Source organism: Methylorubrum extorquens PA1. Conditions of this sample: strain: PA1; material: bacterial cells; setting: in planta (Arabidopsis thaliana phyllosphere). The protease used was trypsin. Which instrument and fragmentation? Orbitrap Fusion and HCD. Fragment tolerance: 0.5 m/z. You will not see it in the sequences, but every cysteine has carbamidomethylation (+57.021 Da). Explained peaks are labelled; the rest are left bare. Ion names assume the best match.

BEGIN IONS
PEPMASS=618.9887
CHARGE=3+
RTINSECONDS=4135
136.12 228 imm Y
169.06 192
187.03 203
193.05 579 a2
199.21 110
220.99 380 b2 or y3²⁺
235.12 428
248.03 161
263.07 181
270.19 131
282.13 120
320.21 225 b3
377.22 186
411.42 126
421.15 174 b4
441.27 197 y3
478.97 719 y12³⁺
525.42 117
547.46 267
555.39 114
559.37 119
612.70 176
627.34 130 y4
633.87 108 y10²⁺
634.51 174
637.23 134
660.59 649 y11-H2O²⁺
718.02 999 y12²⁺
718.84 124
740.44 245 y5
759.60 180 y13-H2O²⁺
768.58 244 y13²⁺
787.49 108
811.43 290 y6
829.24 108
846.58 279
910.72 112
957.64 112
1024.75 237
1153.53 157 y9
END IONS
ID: GYVTPALENVALWHER, probability 99%
Modified residues: none | Molecular formula: C85H127N23O24 | Intensity explained: 58% | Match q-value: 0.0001 | Neutral mass: 1853.944 Da | Order not shown by the fragments: G1-V3, P5-A6, E8-V10, H14-R16